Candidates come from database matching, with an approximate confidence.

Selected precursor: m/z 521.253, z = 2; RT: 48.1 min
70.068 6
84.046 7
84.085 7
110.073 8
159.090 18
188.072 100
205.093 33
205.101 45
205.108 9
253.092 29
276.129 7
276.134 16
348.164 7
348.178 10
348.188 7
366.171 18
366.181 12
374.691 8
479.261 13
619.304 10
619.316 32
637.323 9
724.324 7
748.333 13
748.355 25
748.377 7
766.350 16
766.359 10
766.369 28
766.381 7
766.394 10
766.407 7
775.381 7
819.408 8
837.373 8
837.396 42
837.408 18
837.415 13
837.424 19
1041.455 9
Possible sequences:
1. HDLLGTEAW - 99%
Modifications: none
Molecular formula: C47H68N12O15
Calculated mass: 1040.4927 Da
Explained intensity: 42%
Cleavages seen: 6 of 8
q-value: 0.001
From protein: GPI-anchor transamidase component GPAA1 (GPAA1, O43292)
Observed mass: 1040.491 Da
Fragment assignments: 110.073 is immonium H | 159.090 is immonium W | 205.101 is y1 | 253.092 is b2 | 276.134 is y2 | 348.164 is b3-18 | 366.181 is b3 | 374.691 is b7-18(2+) | 479.261 is b4 | 619.316 is b6-18 | 637.323 is b6 | 748.355 is b7-18 | 766.369 is b7 | 819.408 is b8-18 | 837.408 is b8

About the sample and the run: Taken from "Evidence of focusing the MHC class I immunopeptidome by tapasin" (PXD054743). Sampled organism(s): Homo sapiens. Take into account that no protease digestion was applied to these peptides. Spectrometer: TripleTOF 5600.